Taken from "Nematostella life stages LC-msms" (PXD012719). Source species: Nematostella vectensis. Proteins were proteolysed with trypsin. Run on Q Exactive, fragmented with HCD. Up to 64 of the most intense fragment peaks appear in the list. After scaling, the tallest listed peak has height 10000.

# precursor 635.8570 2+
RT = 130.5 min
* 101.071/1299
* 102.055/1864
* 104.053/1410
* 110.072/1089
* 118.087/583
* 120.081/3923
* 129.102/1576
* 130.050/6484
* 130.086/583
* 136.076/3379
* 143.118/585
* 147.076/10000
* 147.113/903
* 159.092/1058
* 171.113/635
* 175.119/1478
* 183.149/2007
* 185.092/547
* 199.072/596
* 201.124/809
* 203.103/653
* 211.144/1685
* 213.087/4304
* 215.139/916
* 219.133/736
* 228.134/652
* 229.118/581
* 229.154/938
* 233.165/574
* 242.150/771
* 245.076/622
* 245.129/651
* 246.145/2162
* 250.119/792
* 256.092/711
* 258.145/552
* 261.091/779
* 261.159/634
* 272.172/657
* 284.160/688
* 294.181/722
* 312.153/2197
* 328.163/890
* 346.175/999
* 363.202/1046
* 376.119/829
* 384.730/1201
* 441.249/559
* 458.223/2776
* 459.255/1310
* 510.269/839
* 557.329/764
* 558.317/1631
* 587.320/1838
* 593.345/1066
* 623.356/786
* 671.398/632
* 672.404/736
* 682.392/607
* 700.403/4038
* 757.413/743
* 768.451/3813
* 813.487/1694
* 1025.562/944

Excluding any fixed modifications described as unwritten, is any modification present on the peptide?
No modifications to list.

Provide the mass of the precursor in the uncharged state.
A neutral mass of 1269.699 Da follows from (m/z − 1.00728) × 2.

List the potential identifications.
IPFTLQIPDVQ (prob. 98%)

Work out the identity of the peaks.
101.071 is immonium Q; 120.081 is immonium F; 130.050 is y1-NH3; 147.076 is y1; 183.149 is a2; 185.092 is PD-CO internal; 211.144 is b2; 213.087 is PD internal; 215.139 is TL internal; 228.134 is y2-H2O; 229.118 is y2-NH3; 242.150 is LQ internal; 245.129 is PF internal; 246.145 is y2; 312.153 is PDV internal; 328.163 is PFT-H2O internal; 346.175 is PFT internal; 441.249 is b4-H2O; 458.223 is y4; 459.255 is b4; 587.320 is PFTLQ internal; 672.404 is a6; 682.392 is b6-H2O; 700.403 is b6; 813.487 is b7; 1025.562 is b9

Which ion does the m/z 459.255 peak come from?
m/z: 459.255 | Ion: b4 | Description: the first 4 residues (IPFT), charge 1+